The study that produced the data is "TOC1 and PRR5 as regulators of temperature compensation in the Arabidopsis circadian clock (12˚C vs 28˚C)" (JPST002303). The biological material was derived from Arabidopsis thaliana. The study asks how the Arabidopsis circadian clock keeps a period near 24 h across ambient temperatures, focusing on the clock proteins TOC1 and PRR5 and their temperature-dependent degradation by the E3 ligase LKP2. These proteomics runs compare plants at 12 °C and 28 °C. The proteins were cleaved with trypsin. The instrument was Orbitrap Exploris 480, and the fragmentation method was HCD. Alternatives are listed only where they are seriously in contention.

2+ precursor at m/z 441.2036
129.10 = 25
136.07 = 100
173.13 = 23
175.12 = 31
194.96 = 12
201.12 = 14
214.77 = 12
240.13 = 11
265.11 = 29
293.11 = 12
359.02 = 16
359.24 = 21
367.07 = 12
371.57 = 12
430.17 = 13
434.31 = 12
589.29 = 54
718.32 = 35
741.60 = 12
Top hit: YEDDLAR, probability 98%
Theoretical neutral mass: 880.3927 Da | Precursor error: -0.0 ppm | Matched intensity: 62% | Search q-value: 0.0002 | Order taken from the database: L5-A6
Ion assignments:
136.07,immonium Y
589.29,y(5)
718.32,y(6)
175.12,y(1)
265.11,a(2)
359.24,y(3)
293.11,b(2)